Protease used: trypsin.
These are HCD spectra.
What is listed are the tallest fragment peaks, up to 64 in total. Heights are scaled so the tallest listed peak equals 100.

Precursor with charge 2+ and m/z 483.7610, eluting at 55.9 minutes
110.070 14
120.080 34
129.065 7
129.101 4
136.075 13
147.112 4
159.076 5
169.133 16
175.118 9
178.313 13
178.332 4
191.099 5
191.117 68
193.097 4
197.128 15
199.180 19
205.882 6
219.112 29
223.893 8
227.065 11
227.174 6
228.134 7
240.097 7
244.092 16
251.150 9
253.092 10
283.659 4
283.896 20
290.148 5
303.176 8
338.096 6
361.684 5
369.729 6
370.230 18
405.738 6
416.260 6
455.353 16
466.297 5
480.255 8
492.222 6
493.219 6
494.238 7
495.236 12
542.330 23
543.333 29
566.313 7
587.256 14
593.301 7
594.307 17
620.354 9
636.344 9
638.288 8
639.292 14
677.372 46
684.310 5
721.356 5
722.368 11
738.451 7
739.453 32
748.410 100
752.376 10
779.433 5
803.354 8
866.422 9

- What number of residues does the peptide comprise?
  Number of residues: 10.

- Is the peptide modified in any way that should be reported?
  No.

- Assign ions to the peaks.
  175.118 [y1 +R]; 303.176 [y3 +GA]; 416.260 [y4 +L]; 620.354 [y6 +GF]; 677.372 [y7 +G]; 748.410 [y8 +A]; 219.112 [b2 +AF]; 290.148 [b3 +A]; 721.356 [b8]; 191.117 [a2]; 120.080 [imm(F)]

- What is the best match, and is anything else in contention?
    AFAGGFLGAR (99%)

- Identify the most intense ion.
  m/z 748.410: y8, the last 8 residues (AGGFLGAR), charge 1+.